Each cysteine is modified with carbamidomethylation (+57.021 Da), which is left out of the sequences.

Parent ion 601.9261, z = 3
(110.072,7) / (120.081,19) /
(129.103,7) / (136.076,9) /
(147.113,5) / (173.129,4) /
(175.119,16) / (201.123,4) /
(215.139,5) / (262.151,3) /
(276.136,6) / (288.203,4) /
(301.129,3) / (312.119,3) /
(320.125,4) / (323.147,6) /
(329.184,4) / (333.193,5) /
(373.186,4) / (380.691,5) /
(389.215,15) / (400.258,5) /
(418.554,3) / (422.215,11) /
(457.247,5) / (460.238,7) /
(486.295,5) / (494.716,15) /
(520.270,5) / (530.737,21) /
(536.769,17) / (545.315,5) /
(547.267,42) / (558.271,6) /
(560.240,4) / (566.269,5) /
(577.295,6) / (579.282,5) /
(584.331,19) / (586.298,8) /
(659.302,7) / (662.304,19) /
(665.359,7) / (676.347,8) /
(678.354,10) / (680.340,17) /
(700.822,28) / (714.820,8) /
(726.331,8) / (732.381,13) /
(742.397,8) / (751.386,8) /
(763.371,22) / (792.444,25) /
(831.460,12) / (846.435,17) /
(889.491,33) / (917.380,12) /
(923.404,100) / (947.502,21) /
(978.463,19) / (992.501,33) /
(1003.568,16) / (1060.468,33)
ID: GGFDGFYHGGFN[Deamidated]SGPMR
Estimated confidence: strong
Alternative assignments: nothing close
Modified residues: deamidation on N12
Formula: C81H106N22O24S
Error: +5.2 ppm
Intensity explained: 32%
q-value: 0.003
Taxon: Toxoplasma gondii
Observed mass: 1802.756 Da
Marked peaks: 175.119: y1 +R, 460.238: y4 +GPM, 547.267: y5 +S, 923.404: y9, 1060.468: y10 +H, 530.737: y10++, 320.125: internal GFD, 110.072: H immonium, 120.081: F immonium, 136.076: Y immonium

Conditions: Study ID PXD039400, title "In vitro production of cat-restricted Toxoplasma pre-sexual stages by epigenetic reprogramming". Organisms in this study: Homo sapiens and Toxoplasma gondii RH. Conditions of this sample: strain: RH AP2XII-1 mAID / AP2XI-2 mAID; material: infected human foreskin fibroblast cells; genotype: AP2XII-1 and AP2XI-2 conditional double knockdown (auxin-inducible degron); treatment: indole-3-acetic acid (AP2 depletion); time: 48 h; medium: DMEM with 10% fetal bovine serum. The digesting enzyme was trypsin. Recorded on Q Exactive HF.